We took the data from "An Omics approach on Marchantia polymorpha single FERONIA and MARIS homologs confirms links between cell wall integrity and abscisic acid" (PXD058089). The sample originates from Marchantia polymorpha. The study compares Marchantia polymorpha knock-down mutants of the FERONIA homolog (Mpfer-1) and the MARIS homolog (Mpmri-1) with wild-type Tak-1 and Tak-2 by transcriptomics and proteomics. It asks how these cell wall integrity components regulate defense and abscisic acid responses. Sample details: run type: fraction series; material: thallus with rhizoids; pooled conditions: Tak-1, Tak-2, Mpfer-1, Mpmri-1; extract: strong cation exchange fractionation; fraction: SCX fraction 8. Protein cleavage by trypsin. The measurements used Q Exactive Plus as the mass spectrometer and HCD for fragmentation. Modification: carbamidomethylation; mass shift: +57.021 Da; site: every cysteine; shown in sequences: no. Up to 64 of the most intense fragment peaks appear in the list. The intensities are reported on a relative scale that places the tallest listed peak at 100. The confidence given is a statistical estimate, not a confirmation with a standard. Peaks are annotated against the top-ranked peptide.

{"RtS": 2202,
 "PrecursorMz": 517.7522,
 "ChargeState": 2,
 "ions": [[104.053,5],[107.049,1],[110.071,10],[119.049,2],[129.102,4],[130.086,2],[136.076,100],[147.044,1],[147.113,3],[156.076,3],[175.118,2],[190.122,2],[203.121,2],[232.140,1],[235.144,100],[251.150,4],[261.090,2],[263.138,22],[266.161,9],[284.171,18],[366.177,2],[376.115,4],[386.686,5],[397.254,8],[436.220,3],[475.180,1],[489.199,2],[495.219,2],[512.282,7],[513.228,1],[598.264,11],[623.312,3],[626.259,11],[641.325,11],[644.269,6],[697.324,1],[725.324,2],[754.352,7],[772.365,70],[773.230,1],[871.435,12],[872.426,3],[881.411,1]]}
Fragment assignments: 104.053 -> imm. M, 110.071 -> imm. H, 129.102 -> y1-H2O, 130.086 -> y1-NH3, 136.076 -> imm. Y, 147.113 -> y1, 235.144 -> a2, 251.150 -> internal LH, 261.090 -> internal ME, 263.138 -> b2, 266.161 -> y2-H2O, 284.171 -> y2, 366.177 -> internal DLH, 376.115 -> internal MED, 386.686 -> y6 2+, 397.254 -> y3, 436.220 -> y7 2+, 489.199 -> internal MEDL, 495.219 -> internal EDLH, 512.282 -> y4, 623.312 -> y5-H2O, 641.325 -> y5, 754.352 -> y6-H2O, 772.365 -> y6, 871.435 -> y7
Shortlist:
  YVMEDLHK, near certain, 99%
Modified residues: none | Molecular formula: C46H71N11O14S | Precursor mass error: -0.4 ppm | Share of listed intensity explained: 89% | Bonds covered: 7 of 7 | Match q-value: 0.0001 | Precursor neutral mass: 1033.490 Da